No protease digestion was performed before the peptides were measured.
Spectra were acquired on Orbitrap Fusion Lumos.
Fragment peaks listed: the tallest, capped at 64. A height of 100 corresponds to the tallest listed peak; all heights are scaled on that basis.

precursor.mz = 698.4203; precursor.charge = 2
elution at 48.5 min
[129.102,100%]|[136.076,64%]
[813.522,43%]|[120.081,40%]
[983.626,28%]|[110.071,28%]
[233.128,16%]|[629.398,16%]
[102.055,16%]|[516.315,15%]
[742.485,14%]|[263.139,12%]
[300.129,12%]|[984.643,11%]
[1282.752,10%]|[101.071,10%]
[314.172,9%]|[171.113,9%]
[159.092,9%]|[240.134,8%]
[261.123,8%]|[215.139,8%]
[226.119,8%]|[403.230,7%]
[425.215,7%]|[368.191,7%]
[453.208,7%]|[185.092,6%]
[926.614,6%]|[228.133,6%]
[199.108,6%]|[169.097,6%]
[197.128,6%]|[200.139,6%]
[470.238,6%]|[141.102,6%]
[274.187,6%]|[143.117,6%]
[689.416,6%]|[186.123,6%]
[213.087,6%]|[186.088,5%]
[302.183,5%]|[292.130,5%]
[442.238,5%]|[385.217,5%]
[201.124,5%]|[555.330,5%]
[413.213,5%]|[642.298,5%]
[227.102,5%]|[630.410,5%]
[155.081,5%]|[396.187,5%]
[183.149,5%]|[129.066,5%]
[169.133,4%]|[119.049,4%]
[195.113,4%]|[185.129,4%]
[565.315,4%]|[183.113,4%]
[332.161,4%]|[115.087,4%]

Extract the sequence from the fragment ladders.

The neutral mass calculated from the precursor m/z 698.4203 and charge 2+ is 1394.826 Da.

y ladder from the C-terminus, baseline water + proton = 19.018:
y2 274.187: +255.169 = tentatively R + V, order unknown
y3 403.230: +129.043 = E
y4 516.315: +113.085 = L/I
y5 629.398: +113.083 = L/I
y6 742.485: +113.087 = L/I
y7 813.522: +71.037 = A
y8 926.614: +113.092 = L/I
y9 983.626: +57.012 = G
y 1282.752: +299.126 = a gap, left open
Beyond the last y ion, up to the whole peptide (MH+): 113.08 = L/I

Take a proton (1.007) as the start and read the b series from the N-terminus:
b2 171.113: +170.106 = tentatively A + V, or G + L/I, order unknown
b3 228.133: +57.020 = G
b5 413.213: +185.080 = tentatively A + N, or G + Q, order unknown
b6 470.238: +57.025 = G

Between the cleavages of b 171.113 and y 1282.752, by the precursor mass: 57.02 = G

So far the sequence reads LGG[185.080]GLALLLE[255.169], with masses in place of the unread parts. Any L could be I.

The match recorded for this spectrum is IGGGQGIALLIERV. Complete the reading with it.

185.080 Da is GQ, whose residues add up to 185.080.
255.169 Da is RV, whose residues add up to 255.170.
The peptide's calculated mass is 1394.825 Da.

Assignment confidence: 99%
Annotation: 101.071 (Q immonium) | 102.055 (E immonium) | 143.117 (a_2) | 171.113 (b_2) | 200.139 (a_3) | 228.133 (b_3) | 274.187 (y_2) | 300.129 (GGGQ internal) | 385.217 (y_3-H2O) | 396.187 (b_5-NH3) | 403.230 (y_3) | 413.213 (b_5) | 442.238 (a_6) | 453.208 (b_6-NH3) | 470.238 (b_6) | 516.315 (y_4) | 565.315 (b_7-H2O) | 629.398 (y_5) | 689.416 (precursor-H2O^2+) | 742.485 (y_6) | 813.522 (y_7) | 926.614 (y_8) | 983.626 (y_9) | 1282.752 (y_13)